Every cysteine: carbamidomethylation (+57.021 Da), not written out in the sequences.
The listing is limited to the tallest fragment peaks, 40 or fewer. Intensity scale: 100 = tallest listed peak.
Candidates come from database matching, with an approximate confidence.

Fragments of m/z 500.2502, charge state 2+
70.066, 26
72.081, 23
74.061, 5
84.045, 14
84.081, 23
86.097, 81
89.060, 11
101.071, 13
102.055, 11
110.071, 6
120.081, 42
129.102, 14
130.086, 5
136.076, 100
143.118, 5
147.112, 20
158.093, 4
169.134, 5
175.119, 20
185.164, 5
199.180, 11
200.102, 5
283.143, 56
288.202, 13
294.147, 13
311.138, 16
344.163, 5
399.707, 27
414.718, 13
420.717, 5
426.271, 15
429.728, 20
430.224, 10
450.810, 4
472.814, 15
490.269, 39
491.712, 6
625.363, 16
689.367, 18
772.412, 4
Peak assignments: 136.076: Imm-Y, 283.143: a(2), 120.081: Imm-F, 490.269: y(4), 70.066: Imm-P, 72.081: Imm-V, 84.081: Imm-K-NH3, 147.112: y(1), 689.367: y(6), 625.363: y(6)-CH4SO, 311.138: b(2), 426.271: y(4)-CH4SO, 129.102: y(1)-H2O, 84.045: Imm-Q-NH3, 294.147: y(2), 101.071: Imm-Q, 130.086: y(1)-NH3, 200.102: AQ internal, 344.163: PVM(+15.99) internal
Match: YFAQPVM(+15.99)K
Posterior probability: 0.95
Next best: none
Calculated monoisotopic mass: 998.4895 Da; Bonds covered: 4 of 7; From protein: Regulatory-associated protein of mTOR (Rptor, A0A991EQV1); Location: 984-991; Species: Mus musculus; Observed mass: 998.486 Da; Order not fixed by the main ion series: Y1-F2, A3-Q4, P5-V6

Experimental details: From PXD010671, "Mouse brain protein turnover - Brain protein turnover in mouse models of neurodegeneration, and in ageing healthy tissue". In terms of species, the sample is from Mus musculus. The study combines metabolic labelling of live mice with heavy lysine (K6) and proteomic profiling to measure protein turnover and abundance in brain and spinal cord. Mouse models of neurodegeneration (TgCRND8, App NL-F knockin, SOD1-G93A) at presymptomatic and symptomatic ages are compared with age-matched wild-type mice, and ageing wild-type mice are also compared. Recorded for this sample: medium: heavy lysine (13C6-lysine) diet. Protease used: trypsin. Which instrument and fragmentation? Q Exactive and HCD.